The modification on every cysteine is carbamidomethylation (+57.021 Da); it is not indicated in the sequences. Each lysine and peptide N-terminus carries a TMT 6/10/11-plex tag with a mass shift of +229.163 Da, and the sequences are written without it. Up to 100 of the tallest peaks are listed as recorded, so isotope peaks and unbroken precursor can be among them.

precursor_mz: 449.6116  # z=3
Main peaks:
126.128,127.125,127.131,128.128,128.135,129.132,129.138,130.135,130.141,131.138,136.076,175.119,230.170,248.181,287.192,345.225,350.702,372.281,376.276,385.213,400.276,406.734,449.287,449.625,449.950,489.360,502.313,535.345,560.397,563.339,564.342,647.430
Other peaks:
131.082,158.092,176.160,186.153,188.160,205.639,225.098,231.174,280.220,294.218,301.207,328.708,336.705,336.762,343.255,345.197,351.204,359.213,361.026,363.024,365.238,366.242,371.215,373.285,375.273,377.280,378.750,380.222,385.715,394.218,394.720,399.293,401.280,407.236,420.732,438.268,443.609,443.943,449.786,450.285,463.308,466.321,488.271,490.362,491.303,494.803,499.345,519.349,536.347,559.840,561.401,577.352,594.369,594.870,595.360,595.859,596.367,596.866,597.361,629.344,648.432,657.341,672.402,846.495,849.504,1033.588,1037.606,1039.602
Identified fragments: 376.28 y1, 489.36 y2, 560.40 y3, 647.43 y4, 287.19 b1, 400.28 b2, 563.34 b3, 350.70 b4++, 394.22 b5++, 385.21 b5-H2O++, 420.73 b6-H2O++, 372.28 a2, 535.35 a3, 443.61 parent-H2O+++, 225.10 int(HS), 136.08 immonium Y, 230.17 tag ion, 126.13 reporter, 127.13 reporter, 127.13 reporter, 128.13 reporter, 128.14 reporter, 129.13 reporter, 129.14 reporter, 130.14 reporter, 130.14 reporter, 131.14 reporter, 231.17 tag ion isotope, 351.20 b4++ isotope, 373.29 a2 isotope, 377.28 y1 isotope, 385.72 b5-H2O++ isotope, 394.72 b5++ isotope, 401.28 b2 isotope, 443.94 parent-H2O+++ isotope, 490.36 y2 isotope, 536.35 a3 isotope, 561.40 y3 isotope, 564.34 b3 isotope, 648.43 y4 isotope
Best match: GIYHSALK [99%]
Modified residues: only the fixed ones
Theoretical neutral mass: 1345.8124 Da
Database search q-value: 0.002
Neutral mass: 1345.813 Da
Residues whose order the peaks leave open: none

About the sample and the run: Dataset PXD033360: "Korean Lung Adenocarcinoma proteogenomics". Biological source: Homo sapiens. Experimental condition: material: lung tissue; clinical group: never-smoker lung adenocarcinoma without EGFR or ALK alteration; extract: tryptic peptides, high-pH reversed-phase fraction, global proteome; fraction: 18. Proteins were digested with trypsin. Fragment spectra were generated by HCD and measured on Q Exactive.